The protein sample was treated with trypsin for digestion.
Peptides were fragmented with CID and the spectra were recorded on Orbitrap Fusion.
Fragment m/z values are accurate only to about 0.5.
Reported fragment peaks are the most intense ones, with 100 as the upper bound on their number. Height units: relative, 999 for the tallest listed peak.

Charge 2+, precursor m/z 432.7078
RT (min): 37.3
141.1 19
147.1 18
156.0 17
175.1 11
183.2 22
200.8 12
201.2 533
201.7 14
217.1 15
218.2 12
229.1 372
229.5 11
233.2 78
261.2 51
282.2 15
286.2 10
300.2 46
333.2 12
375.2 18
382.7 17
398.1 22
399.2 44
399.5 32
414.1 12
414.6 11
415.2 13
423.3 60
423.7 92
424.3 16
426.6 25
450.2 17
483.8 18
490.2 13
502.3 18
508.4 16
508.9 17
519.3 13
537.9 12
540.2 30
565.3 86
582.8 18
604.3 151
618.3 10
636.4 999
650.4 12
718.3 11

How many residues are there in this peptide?
Number of residues: 8.

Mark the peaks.
a2 = 201.2, b2 = 229.1, b3 = 300.2, b4-17 = 398.1, prec-18^2+ = 423.7, y5 = 565.3, y6 = 636.4

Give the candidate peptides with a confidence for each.
DIADTMAK - very high